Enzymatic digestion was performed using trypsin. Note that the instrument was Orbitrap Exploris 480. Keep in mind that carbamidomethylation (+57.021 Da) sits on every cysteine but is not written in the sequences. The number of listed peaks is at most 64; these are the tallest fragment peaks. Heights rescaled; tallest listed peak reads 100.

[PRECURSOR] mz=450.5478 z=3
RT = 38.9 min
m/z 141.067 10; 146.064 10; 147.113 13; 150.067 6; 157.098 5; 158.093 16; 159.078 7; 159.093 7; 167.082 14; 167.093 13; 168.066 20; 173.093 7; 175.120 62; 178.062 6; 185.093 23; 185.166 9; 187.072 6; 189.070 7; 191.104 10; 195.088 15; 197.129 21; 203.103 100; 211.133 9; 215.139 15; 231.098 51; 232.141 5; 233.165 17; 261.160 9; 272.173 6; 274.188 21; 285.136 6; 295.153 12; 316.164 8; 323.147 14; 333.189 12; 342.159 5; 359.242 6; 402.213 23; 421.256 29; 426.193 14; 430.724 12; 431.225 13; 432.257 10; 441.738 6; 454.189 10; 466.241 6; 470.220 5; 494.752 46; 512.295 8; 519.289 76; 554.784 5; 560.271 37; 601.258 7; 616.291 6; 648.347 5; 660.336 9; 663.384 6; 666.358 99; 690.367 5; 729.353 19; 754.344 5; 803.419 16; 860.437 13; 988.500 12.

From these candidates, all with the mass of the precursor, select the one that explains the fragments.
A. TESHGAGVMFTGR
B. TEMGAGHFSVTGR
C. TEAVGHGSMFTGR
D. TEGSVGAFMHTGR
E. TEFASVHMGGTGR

Candidate B, TEMGAGHFSVTGR. b and y ions with a match: 5 for A, 15 for B, 5 for C, 5 for D and 5 for E.

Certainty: firm
Ion assignments: internal TG-H2O at 141.067 | y1-NH3 at 158.093 | internal TG at 159.078 | internal GH-CO at 167.093 | y1 at 175.120 | internal MG at 189.070 | internal GH at 195.088 | a2 at 203.103 | b2 at 231.098 | y2 at 232.141 | internal HF at 285.136 | y3-NH3 at 316.164 | internal GAGH at 323.147 | y3 at 333.189 | internal GHF at 342.159 | y7^2 at 402.213 | y8^2 at 430.724 | y4 at 432.257 | y9^2 at 466.241 | y10^2 at 494.752 | y5 at 519.289 | y11^2 at 560.271 | y6-H2O at 648.347 | y6 at 666.358 | y7 at 803.419 | y8 at 860.437 | y10 at 988.500